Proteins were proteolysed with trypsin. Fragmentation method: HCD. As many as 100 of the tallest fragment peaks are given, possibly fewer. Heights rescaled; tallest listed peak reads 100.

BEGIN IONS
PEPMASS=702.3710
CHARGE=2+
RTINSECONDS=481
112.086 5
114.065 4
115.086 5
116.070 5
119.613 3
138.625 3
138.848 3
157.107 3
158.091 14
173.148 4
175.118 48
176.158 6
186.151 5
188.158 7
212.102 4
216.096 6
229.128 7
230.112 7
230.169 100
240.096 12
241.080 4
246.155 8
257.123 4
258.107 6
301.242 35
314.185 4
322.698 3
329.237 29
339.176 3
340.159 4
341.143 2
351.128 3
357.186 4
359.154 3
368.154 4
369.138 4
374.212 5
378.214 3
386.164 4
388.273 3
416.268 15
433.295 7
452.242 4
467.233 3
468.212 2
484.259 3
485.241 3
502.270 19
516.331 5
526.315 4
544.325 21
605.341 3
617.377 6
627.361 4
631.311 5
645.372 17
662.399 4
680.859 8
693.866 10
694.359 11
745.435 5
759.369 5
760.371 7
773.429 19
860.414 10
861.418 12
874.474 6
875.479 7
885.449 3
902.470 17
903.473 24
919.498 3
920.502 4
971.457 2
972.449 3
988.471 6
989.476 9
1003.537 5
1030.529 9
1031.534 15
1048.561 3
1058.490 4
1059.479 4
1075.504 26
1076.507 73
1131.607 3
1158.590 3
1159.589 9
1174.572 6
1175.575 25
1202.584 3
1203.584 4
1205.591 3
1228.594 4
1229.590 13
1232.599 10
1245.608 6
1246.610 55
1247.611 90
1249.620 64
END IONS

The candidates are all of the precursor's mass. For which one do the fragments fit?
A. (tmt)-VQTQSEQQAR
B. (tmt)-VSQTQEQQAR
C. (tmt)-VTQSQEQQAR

(B)

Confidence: secure
Identified fragments: imm. R-NH3 = 112.086 | y1-H2O = 157.107 | y1-NH3 = 158.091 | y1 = 175.118 | y2-NH3 = 229.128 | intact tag = 230.169 | y2 = 246.155 | a1 = 301.242 | b1 = 329.237 | int TQE-H2O = 341.143 | y3-NH3 = 357.186 | int TQE = 359.154 | int QEQ-H2O = 368.154 | y3 = 374.212 | int QEQ = 386.164 | a2 = 388.273 | b2 = 416.268 | y4-H2O = 484.259 | y4-NH3 = 485.241 | y4 = 502.270 | a3 = 516.331 | b3-H2O = 526.315 | b3 = 544.325 | a4 = 617.377 | b4-H2O = 627.361 | y5 = 631.311 | b4 = 645.372 | a5 = 745.435 | y6 = 759.369 | b5 = 773.429 | y7 = 860.414 | a6 = 874.474 | b6-NH3 = 885.449 | b6 = 902.470 | y8 = 988.471 | b7 = 1030.529 | y9 = 1075.504 | b8 = 1158.590